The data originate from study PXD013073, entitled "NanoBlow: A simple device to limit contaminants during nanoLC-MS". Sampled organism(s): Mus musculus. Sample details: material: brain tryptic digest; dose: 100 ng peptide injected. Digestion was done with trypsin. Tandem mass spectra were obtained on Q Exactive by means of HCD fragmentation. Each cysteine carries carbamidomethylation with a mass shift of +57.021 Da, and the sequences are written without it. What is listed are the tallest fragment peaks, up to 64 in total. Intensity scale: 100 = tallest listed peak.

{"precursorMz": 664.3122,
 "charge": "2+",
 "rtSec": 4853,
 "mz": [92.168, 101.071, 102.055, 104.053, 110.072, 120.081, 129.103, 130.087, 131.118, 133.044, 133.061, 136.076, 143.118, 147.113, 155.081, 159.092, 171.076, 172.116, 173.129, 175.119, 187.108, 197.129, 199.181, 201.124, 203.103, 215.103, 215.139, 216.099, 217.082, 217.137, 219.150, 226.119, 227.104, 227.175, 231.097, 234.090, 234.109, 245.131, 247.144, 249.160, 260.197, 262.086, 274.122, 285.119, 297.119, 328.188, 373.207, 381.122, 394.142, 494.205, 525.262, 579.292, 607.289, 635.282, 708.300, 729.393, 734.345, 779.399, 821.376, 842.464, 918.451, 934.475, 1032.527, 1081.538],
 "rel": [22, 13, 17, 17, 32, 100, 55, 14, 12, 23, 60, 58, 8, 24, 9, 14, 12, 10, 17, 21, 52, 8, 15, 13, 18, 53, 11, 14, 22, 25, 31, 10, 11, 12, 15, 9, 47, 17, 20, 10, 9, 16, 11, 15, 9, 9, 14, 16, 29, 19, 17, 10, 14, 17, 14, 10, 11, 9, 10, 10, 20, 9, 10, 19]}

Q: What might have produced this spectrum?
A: DVLCGYLLCTN (confidence 0.99)

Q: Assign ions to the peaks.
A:
133.04 → imm(C(cam))
133.06 → y(1)+
136.08 → imm(Y)
187.11 → a(2)+
215.10 → b(2)+
216.10 → y(2)-H2O+
217.08 → y(2)-NH3+
234.11 → y(2)+
328.19 → b(3)+
381.12 → internal-CGY
394.14 → y(3)+
494.21 → internal-LCGY
708.30 → b(6)+
934.48 → b(8)+